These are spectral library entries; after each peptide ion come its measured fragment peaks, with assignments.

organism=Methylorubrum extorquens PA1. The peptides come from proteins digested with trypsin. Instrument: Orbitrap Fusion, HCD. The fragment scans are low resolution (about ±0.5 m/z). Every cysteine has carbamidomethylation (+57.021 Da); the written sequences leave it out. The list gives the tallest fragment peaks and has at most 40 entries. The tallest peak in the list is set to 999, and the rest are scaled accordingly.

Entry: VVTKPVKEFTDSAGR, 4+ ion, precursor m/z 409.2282
BEGIN PEAKS
	120.15 550 <immonium F>
	129.11 999
	130.23 117
	131.12 132
	157.05 100
	158.21 125 <y1-NH3>
	159.10 199
	169.16 149
	171.20 556 <a2>
	175.09 218 <y1>
	185.12 330
	186.23 95
	199.12 128 <b2>
	213.12 107
	230.25 137
	232.16 366 <y2>
	270.05 115
	303.30 239 <y3>
	325.20 117
	390.27 370 <y4>
	425.21 160
	426.98 109
	440.27 147
	441.30 136
	445.80 136 <y12(3+)>
	505.57 392 <y9(2+) or y5>
	506.46 169
	511.18 97
	512.25 628 <y14(3+)>
	513.30 153
	594.99 210 <y11-H2O(2+)>
	603.97 235 <y11(2+)>
	612.35 199
	659.43 292
	716.32 365
	717.38 139
	735.57 98
	753.41 110 <y7>
	817.43 140
	1010.49 109 <y9>
END PEAKS
Probability: 99%

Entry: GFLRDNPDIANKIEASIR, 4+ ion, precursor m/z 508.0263
BEGIN PEAKS
	120.23 447 <immonium F>
	129.05 355
	136.14 305
	143.15 227
	157.19 284 <y1-H2O>
	175.12 465 <y1>
	177.04 490
	185.19 400
	201.21 228
	213.02 423
	256.19 322
	335.86 281
	408.84 393 <y7(2+)>
	443.09 453 <y12(3+)>
	450.96 235
	465.59 447
	472.44 223
	501.43 470 <y9(2+)>
	557.53 999
	558.49 426
	565.41 289
	575.35 878 <y5>
	576.40 225 <y5 iso1>
	581.69 233 <b16(3+)>
	589.58 328
	603.44 322
	609.44 648 <y16(3+)>
	615.55 376 <y11(2+)>
	670.49 276 <y6-H2O>
	686.43 367 <b6-NH3>
	688.47 453 <y6>
	703.42 941 <b6>
	704.40 258 <b6 iso1>
	741.64 239
	812.63 757
	813.51 401
	843.59 219
	900.50 533
	901.57 253
	915.53 259 <b8>
END PEAKS
Probability: 99%

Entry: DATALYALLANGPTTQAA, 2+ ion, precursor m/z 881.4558
BEGIN PEAKS
	185.20 330
	230.10 350
	270.10 653 <b3-H2O>
	271.14 322
	272.06 350
	341.13 744 <b4-H2O>
	359.13 699 <b4>
	454.25 697 <b5-H2O>
	467.39 359
	472.22 654 <b5>
	507.21 360
	532.29 428
	559.20 292
	562.74 372
	587.16 321
	588.44 478 <y6>
	593.09 602
	617.37 630
	635.26 549 <b6>
	645.37 545 <y7>
	646.88 435
	670.51 481
	686.35 308
	687.18 322
	688.48 648
	689.38 347
	706.39 999 <b7>
	707.36 359 <b7 iso1>
	759.44 308 <y8>
	787.36 379
	801.43 341 <b8-H2O>
	819.49 575 <b8>
	830.33 646 <y9>
	854.49 314
	867.32 418
	872.37 891 <prec-H2O(2+)>
	875.00 324
	876.86 412
	914.60 303
	932.42 317
END PEAKS
Probability: 99%

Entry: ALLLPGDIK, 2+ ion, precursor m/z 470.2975
BEGIN PEAKS
	120.25 236
	121.18 52
	129.12 97 <y1-H2O>
	130.22 57
	136.17 130
	143.15 56
	147.16 121 <y1>
	157.08 825 <a2>
	171.15 58
	175.15 54
	183.23 63
	185.12 551 <b2>
	186.16 54
	199.18 219
	217.04 54
	227.10 84
	235.10 75
	253.06 133
	260.21 278 <y2>
	265.12 80 <y5(2+)>
	270.08 196
	296.18 75
	298.22 390 <b3>
	355.14 176
	367.16 50
	383.16 244
	401.27 73
	432.17 53 <y4>
	439.90 53
	461.19 82 <prec-H2O(2+)>
	466.11 75
	511.43 64 <y5-H2O>
	518.94 69
	529.34 999 <y5>
	530.31 194 <y5 iso1>
	553.26 68
	574.43 77
	642.43 255 <y6>
	755.64 259 <y7>
	756.63 79 <y7 iso1>
END PEAKS
Probability: 99%

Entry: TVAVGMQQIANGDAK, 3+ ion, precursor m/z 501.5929
BEGIN PEAKS
	129.23 238
	136.13 274
	143.08 141
	173.11 999 <a2>
	186.09 107
	201.09 281 <b2>
	218.18 240 <y2>
	228.13 133
	272.17 252 <b3>
	280.38 110
	283.12 128
	299.19 254
	306.16 185
	327.15 157
	352.94 108
	371.13 155 <b4>
	377.17 115
	383.12 107
	390.17 142 <y4>
	399.92 210
	410.23 110 <b5-H2O>
	428.17 201 <b5>
	463.93 116
	465.35 116
	472.34 112
	474.68 114
	487.36 146
	492.39 119
	504.24 354 <y5>
	541.25 153 <b6-H2O>
	558.26 140
	563.22 164
	575.39 729 <y6>
	576.26 202 <y6 iso1>
	676.39 277
	682.39 109
	687.95 235
	688.61 352 <y7>
	816.59 232 <y8>
	944.56 139 <y9>
END PEAKS
Probability: 99%